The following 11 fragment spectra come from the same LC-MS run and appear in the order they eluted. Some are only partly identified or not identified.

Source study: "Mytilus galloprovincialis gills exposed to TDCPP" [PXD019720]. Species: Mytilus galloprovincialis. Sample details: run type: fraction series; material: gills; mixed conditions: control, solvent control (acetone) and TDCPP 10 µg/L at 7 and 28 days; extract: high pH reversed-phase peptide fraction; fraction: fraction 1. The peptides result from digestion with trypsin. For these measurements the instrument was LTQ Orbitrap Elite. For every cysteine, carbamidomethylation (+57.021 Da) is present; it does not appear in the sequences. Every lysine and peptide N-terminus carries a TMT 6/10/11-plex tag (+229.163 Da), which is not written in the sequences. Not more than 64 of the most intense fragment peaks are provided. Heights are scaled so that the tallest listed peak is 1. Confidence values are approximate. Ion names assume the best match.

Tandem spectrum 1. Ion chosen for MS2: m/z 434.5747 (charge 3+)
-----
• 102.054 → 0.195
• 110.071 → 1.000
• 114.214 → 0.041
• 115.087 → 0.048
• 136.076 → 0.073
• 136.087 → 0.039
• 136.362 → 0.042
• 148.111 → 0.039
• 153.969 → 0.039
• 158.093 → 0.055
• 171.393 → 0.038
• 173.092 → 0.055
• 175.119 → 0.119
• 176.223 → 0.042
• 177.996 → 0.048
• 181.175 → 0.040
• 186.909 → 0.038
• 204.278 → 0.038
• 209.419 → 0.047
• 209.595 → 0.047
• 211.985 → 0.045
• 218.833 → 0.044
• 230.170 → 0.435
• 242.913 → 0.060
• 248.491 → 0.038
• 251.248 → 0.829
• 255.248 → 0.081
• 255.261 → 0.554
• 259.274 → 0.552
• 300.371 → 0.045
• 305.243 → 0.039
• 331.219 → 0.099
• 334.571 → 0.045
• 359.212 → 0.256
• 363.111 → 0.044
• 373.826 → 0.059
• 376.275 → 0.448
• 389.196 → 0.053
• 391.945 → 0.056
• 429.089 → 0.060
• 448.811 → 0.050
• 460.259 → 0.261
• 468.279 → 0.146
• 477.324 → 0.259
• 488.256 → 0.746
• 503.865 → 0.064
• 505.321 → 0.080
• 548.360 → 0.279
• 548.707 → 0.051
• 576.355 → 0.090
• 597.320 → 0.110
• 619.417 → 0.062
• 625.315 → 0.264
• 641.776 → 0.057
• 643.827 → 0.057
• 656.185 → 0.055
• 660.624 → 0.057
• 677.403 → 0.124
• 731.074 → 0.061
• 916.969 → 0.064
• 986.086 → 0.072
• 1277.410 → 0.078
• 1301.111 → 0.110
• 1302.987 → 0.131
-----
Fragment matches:
mz,ion
376.275,y1
477.324,y2
548.360,y3
677.403,y4
359.212,b1
488.256,b2
625.315,b3
331.219,a1
460.259,a2
597.320,a3
173.092,AT internal
102.054,immonium E
110.071,immonium H
230.170,intact tag
Rank 1: EEHEATK
Posterior probability: 0.90
PTMs: only the fixed ones

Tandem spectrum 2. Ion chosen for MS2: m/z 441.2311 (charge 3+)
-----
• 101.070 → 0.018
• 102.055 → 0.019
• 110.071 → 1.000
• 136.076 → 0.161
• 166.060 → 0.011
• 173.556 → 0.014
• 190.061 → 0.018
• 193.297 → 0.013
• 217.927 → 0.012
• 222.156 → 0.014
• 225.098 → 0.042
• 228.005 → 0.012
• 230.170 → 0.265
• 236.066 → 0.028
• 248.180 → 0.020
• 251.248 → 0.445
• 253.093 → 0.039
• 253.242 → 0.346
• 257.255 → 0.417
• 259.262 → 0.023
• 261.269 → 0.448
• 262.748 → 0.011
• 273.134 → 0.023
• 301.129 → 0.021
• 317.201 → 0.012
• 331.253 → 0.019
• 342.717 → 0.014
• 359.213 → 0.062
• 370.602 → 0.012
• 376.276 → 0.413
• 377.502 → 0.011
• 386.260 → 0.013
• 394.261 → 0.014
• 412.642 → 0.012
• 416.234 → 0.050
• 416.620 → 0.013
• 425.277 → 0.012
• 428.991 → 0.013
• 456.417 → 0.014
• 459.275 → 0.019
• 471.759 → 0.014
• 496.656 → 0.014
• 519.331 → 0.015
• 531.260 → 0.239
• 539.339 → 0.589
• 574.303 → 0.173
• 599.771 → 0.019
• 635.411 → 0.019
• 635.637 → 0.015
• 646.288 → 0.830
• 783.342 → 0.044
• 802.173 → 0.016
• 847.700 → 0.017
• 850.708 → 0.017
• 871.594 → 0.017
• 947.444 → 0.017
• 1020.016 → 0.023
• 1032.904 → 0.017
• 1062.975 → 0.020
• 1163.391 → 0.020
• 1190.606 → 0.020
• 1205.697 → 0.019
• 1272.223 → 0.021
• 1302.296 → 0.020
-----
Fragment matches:
mz,ion
376.276,y1
539.339,y2
359.213,b1
416.234,b2
531.260,b3
646.288,b4
783.342,b5
225.098,DH-CO internal
253.093,DH internal
273.134,HY-CO internal
301.129,HY internal
102.055,immonium E
110.071,immonium H
136.076,immonium Y
230.170,intact tag
Rank 1: EGDDHYK
Posterior probability: 0.99
PTMs: only the fixed ones

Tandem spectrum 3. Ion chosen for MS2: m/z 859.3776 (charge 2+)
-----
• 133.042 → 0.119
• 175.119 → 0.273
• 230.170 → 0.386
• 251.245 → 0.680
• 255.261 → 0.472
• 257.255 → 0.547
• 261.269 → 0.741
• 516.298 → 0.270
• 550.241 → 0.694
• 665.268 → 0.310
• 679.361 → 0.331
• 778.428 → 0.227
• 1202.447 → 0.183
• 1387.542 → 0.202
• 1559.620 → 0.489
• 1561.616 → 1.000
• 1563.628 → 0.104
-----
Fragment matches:
mz,ion
175.119,y1
550.241,y5
665.268,y6
1202.447,y10
1387.542,y12
516.298,b3
679.361,b4
778.428,b5
133.042,immonium C(cam)
230.170,intact tag
Rank 1: TGQYVCDDGSCAR
Posterior probability: 0.99
PTMs: only the fixed ones

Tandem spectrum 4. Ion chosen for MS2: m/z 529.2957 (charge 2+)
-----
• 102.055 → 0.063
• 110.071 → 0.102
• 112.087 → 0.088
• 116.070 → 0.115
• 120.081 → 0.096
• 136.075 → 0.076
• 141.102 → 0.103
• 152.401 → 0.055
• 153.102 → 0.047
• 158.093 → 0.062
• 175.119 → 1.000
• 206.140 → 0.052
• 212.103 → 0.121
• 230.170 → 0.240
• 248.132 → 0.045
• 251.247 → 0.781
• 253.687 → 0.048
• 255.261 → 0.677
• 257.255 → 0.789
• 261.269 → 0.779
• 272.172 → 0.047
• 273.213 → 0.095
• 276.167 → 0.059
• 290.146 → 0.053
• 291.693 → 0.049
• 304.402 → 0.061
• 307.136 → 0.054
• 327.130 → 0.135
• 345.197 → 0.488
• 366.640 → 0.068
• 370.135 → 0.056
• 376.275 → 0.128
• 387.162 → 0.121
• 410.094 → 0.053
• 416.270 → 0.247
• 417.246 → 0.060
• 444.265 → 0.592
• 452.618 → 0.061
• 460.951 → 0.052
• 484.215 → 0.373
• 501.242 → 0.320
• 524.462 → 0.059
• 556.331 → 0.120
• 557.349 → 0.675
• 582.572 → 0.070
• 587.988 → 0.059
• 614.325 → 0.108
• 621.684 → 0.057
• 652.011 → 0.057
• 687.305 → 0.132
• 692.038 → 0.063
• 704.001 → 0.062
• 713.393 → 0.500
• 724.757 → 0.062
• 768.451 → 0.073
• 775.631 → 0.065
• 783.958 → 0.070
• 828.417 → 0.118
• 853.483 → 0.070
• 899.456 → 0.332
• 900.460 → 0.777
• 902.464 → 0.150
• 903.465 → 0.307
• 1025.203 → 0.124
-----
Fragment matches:
mz,ion
175.119,y1
290.146,y2
501.242,y4
614.325,y5
713.393,y6
345.197,b1
444.265,b2
557.349,b3
768.451,b5
158.093,y1-NH3
387.162,y3-NH3
484.215,y4-NH3
416.270,a2
327.130,PND internal
112.087,immonium R-NH3
230.170,intact tag
Rank 1: DVLPNDR
Posterior probability: 0.60

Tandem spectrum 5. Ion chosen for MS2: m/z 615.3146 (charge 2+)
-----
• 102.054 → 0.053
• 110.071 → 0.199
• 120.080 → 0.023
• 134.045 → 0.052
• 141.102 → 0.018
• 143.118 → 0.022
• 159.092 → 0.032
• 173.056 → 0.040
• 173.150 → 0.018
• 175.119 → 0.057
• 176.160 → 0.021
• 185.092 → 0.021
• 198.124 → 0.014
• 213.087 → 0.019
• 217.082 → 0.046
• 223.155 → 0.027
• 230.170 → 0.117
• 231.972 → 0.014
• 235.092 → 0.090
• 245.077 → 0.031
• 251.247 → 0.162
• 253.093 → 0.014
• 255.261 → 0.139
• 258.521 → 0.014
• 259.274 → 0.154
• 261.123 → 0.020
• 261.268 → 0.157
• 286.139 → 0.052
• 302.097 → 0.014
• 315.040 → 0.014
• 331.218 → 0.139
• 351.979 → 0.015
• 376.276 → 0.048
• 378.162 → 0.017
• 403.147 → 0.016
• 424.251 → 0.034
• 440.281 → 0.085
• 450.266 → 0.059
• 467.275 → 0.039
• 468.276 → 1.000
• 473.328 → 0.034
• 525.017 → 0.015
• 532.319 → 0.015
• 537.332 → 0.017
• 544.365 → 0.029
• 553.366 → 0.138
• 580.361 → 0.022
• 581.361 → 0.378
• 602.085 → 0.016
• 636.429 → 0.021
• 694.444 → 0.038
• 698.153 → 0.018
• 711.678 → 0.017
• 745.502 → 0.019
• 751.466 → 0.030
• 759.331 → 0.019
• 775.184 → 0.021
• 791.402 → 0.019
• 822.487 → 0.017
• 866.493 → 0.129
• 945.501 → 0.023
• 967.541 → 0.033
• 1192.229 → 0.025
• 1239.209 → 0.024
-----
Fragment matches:
mz,ion
134.045,y1
235.092,y2
331.218,b1
468.276,b2
581.361,b3
694.444,b4
751.466,b5
866.493,b6
217.082,y2-H2O
450.266,b2-H2O
440.281,a2
553.366,a3
173.056,GD internal
245.077,DE internal
286.139,IGD internal
302.097,GDE internal
403.147,GDET internal
102.054,immonium E
110.071,immonium H
230.170,intact tag
Rank 1: THIIGDETD
Posterior probability: 0.95
PTMs: only the fixed ones

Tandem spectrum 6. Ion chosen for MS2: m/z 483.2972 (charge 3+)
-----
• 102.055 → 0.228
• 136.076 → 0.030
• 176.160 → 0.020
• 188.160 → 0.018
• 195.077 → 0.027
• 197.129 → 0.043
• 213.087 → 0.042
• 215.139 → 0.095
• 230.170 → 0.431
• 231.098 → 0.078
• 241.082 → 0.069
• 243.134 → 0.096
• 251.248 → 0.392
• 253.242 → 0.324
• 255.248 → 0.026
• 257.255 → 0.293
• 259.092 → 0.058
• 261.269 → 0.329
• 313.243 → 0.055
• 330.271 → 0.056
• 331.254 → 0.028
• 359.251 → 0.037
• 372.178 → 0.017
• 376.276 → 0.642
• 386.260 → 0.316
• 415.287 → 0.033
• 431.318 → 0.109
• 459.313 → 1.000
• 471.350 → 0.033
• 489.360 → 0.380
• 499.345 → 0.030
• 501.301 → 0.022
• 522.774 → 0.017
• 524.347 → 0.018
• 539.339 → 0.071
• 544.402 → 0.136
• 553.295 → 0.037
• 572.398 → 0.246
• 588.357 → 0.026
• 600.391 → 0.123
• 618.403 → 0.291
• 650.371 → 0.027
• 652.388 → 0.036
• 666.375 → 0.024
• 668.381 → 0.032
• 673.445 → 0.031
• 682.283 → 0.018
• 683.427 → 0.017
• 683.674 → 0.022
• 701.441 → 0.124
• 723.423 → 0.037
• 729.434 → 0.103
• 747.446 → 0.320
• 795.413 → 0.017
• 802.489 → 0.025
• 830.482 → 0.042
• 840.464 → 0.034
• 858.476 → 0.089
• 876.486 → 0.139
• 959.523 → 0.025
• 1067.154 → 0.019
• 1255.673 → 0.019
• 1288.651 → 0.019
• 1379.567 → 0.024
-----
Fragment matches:
mz,ion
376.276,y1
489.360,y2
618.403,y3
747.446,y4
588.357,b4
701.441,b5
830.482,b6
959.523,b7
359.251,y1-NH3
471.350,y2-H2O
600.391,y3-H2O
729.434,y4-H2O
683.427,b5-H2O
673.445,a5
802.489,a6
372.178,LEE internal
102.055,immonium E
230.170,intact tag
Rank 1: SSALLEELK
Posterior probability: 0.90
PTMs: only the fixed ones

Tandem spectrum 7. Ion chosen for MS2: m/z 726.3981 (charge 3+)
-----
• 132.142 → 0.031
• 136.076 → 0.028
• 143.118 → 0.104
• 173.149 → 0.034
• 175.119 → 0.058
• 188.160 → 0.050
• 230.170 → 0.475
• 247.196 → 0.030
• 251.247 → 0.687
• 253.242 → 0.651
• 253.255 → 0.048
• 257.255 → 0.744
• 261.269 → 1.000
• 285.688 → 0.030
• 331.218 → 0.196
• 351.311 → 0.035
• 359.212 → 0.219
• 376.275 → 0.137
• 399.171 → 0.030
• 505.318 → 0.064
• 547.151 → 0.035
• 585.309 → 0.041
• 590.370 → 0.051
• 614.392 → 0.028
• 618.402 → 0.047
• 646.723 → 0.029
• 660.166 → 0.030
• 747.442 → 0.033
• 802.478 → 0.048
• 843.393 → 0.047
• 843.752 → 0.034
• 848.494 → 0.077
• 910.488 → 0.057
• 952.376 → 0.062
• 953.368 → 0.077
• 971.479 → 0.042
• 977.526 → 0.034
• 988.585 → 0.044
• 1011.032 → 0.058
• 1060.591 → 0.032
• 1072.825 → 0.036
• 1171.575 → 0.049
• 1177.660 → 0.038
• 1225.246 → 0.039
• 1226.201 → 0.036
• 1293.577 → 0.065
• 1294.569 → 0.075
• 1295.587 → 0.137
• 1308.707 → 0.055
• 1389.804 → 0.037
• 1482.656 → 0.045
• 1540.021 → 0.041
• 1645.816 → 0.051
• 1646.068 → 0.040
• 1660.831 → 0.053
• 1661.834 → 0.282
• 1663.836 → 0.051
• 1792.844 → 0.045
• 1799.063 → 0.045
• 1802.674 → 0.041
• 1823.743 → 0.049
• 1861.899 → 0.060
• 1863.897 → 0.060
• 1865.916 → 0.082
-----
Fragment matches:
mz,ion
376.275,y1
505.318,y2
618.402,y3
747.442,y4
848.494,y5
977.526,y6
359.212,b1
585.309,b3
843.393,b5
331.218,a1
230.170,intact tag
Rank 1: EPEEEKETEIEK
Posterior probability: 0.90
PTMs: only the fixed ones

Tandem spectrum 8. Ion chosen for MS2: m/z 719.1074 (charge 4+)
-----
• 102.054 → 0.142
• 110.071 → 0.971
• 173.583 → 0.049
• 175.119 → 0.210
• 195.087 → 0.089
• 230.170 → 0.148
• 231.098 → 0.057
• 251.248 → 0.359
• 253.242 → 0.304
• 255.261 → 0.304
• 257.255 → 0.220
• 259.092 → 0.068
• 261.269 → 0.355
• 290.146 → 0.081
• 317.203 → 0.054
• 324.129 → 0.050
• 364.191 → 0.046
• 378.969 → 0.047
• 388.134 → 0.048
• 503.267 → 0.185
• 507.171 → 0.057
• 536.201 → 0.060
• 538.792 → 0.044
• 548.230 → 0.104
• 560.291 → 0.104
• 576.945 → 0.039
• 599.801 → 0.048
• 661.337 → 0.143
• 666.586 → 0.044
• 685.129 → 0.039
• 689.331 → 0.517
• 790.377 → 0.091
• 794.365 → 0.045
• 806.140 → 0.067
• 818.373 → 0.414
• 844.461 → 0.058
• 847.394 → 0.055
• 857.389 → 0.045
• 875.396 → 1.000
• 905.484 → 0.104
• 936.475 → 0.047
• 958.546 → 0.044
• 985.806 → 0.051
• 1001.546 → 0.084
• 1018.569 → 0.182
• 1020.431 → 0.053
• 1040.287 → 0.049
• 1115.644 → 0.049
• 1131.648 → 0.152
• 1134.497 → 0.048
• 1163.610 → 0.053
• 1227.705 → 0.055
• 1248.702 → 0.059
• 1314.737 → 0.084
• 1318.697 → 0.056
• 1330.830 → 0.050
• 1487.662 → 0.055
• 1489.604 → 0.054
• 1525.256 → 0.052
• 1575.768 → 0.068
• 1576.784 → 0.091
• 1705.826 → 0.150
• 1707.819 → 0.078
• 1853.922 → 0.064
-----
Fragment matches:
mz,ion
175.119,y1
290.146,y2
548.230,y4
905.484,y5
1018.569,y6
1131.648,y7
317.203,b1
503.267,b3
560.291,b4
689.331,b5
818.373,b6
875.396,b7
1163.610,b17++
1001.546,y6-NH3
1227.705,y8-NH3
857.389,b7-H2O
661.337,a5
790.377,a6
195.087,GH internal
231.098,ET internal
259.092,EE internal
324.129,EGH internal
388.134,EEE internal
102.054,immonium E
110.071,immonium H
230.170,intact tag
Rank 1: SADGEEGHEEEETILIKEEDR
Posterior probability: 0.99
PTMs: only the fixed ones

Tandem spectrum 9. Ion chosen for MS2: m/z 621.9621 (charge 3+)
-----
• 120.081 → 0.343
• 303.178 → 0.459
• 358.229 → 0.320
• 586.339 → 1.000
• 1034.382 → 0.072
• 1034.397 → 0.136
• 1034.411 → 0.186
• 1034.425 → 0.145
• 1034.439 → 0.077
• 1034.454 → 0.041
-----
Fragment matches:
mz,ion
303.178,y2
1034.411,y8
358.229,b1
586.339,b3
120.081,immonium F
Rank 1: QIDPFDDEAWDQR
Posterior probability: 0.90
PTMs: only the fixed ones

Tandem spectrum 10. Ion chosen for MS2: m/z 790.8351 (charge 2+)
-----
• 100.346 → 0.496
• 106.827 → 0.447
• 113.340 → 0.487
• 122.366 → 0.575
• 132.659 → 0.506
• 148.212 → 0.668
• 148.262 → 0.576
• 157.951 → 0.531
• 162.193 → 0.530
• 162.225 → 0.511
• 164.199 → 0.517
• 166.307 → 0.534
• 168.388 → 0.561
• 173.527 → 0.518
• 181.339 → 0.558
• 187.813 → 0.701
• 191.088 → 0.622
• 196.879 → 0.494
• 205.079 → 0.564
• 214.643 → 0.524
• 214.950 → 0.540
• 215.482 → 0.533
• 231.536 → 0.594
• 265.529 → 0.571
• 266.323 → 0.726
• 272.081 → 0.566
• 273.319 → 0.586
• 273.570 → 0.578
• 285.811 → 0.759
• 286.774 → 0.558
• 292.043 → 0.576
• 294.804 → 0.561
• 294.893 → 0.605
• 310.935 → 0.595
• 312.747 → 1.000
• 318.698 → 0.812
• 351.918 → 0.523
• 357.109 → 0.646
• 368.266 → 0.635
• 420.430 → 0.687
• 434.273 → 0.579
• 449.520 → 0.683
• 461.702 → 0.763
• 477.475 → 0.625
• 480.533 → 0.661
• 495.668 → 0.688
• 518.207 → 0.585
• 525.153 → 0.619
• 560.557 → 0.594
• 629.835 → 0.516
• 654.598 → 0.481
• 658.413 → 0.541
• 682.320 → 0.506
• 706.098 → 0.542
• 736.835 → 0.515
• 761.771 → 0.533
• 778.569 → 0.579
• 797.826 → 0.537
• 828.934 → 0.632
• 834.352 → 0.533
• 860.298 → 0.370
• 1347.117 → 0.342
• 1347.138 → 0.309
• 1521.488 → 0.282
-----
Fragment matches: none made
Rank 1: none found

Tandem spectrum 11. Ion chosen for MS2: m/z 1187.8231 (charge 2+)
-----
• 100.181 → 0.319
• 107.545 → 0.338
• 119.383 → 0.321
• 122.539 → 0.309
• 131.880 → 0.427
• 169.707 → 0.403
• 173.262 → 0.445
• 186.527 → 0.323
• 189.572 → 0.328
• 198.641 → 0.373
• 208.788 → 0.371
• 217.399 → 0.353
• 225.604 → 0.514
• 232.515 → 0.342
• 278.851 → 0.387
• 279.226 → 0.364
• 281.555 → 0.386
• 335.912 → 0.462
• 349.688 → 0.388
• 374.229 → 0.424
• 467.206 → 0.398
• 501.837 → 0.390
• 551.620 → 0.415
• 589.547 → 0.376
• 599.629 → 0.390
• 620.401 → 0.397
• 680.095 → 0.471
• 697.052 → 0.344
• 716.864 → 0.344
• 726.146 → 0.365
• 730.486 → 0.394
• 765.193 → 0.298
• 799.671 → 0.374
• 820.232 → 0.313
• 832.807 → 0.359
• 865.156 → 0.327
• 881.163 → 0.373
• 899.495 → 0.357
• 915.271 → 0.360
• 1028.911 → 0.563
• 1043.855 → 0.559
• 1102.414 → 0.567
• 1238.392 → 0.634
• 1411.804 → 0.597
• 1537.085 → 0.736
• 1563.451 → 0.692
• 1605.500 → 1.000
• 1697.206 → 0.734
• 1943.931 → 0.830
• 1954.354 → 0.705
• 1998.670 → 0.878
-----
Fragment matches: none made
Rank 1: no confident match